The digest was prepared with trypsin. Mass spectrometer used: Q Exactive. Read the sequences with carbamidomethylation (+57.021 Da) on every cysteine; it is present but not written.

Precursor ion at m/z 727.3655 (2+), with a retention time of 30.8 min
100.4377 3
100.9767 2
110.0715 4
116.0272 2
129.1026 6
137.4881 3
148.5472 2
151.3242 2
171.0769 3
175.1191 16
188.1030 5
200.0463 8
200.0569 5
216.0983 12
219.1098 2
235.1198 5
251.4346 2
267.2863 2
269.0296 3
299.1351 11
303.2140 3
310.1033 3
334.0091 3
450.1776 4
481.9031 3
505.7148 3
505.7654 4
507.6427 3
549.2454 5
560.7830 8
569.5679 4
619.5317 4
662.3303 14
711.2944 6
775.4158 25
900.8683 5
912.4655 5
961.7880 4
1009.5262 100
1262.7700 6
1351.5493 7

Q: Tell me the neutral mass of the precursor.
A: By the relation M = (m/z − 1.00728) × 2, M is 1452.716 Da.

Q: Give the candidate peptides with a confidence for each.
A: NTTQPHLIVCDR (0.99)

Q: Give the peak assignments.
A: 110.0715 Imm-H, 175.1191 y1, 188.1030 a2, 216.0983 b2, 235.1198 internal-PH, 299.1351 b3-H2O, 450.1776 y3, 549.2454 y4, 560.7830 y9-NH3²⁺, 662.3303 y5, 775.4158 y6, 912.4655 y7, 1009.5262 y8

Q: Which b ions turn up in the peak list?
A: b2.

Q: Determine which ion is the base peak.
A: The annotation at m/z 1009.5262 is y8, which stands for the last 8 residues (PHLIVCDR), charge 1+.